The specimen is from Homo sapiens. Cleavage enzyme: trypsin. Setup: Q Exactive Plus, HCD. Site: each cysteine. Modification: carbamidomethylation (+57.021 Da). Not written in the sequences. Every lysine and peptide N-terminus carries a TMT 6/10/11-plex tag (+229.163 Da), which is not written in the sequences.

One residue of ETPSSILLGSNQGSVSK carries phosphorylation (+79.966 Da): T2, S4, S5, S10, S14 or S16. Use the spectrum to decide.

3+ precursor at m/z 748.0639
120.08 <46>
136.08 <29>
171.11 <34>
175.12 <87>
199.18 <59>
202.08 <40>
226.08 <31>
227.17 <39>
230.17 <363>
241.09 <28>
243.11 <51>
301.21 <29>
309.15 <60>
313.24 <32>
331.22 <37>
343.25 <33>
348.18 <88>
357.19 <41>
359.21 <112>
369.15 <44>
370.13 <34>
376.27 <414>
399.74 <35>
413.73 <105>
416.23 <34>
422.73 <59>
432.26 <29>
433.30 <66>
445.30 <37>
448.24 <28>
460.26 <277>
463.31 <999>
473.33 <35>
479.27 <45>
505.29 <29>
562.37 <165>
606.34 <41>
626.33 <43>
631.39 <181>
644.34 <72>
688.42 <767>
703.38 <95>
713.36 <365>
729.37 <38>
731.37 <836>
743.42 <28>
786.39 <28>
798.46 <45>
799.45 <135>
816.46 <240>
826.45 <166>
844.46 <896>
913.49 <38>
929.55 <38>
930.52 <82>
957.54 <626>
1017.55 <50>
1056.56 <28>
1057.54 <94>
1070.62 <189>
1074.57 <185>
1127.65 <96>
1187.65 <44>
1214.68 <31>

The residue carrying it is S14: ETPSSILLGSNQGS[+79.9663]VSK. Judged by y2 at 463.31 and y3 at 562.37, the fit is to S14 and not to S16. The ions y4 at 729.37, y5 at 786.39 and b10 at 1214.68 fit S14 and not S10. Checked against b5 at 731.37, b6 at 844.46 and b7 at 957.54: S14 fits, no fit for S5.

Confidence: very strong
Explained peaks: 376.27 is y1; 463.31 is y2; 562.37 is y3; 729.37 is y4; 786.39 is y5; 359.21 is b1; 460.26 is b2; 644.34 is b4; 731.37 is b5; 844.46 is b6; 957.54 is b7; 1070.62 is b8; 1127.65 is b9; 1214.68 is b10; 445.30 is y2-H2O; 631.39 is y4-H3PO4; 688.42 is y5-H3PO4; 930.52 is y7-H3PO4; 1017.55 is y8-H3PO4; 1074.57 is y9-H3PO4; 1187.65 is y10-H3PO4; 626.33 is b4-H2O; 713.36 is b5-H2O; 826.45 is b6-H2O; 331.22 is a1; 432.26 is a2; 703.38 is a5; 816.46 is a6; 929.55 is a7; 171.11 is internal LG; 199.18 is internal IL-CO; 202.08 is internal SN; 227.17 is internal IL; 243.11 is internal NQ; 230.17 is cleaved tag